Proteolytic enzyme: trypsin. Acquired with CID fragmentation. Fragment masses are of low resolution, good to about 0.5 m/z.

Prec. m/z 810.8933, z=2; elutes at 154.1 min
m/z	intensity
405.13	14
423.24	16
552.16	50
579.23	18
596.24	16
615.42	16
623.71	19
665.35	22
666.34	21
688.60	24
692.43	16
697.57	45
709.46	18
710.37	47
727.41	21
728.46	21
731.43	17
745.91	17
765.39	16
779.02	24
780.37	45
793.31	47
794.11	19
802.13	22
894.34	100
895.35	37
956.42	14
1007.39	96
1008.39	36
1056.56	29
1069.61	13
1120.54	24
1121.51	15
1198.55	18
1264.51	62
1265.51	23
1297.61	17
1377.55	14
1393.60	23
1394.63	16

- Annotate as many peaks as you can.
  405.13 -> y3-18, 423.24 -> y3, 552.16 -> y4, 596.24 -> b6-18, 665.35 -> y5, 697.57 -> y12^2, 710.37 -> b7-17, 727.41 -> b7, 780.37 -> y6, 802.13 -> prec-18^2, 894.34 -> y7, 895.35 -> y7+i, 956.42 -> b9, 1007.39 -> y8, 1008.39 -> y8+i, 1069.61 -> b10, 1120.54 -> y9, 1121.51 -> y9+i, 1198.55 -> b11, 1264.51 -> y11, 1265.51 -> y11+i, 1393.60 -> y12, 1394.63 -> y12+i

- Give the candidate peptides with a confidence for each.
  NLEGSLLNDIEEM(ox)K (confident)

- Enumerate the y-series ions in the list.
  y3, y4, y5, y6, y7, y8, y9, y11 and y12.

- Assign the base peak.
  Assignment for m/z 894.34: y7, i.e. the last 7 residues (NDIEEMK), charge 1+.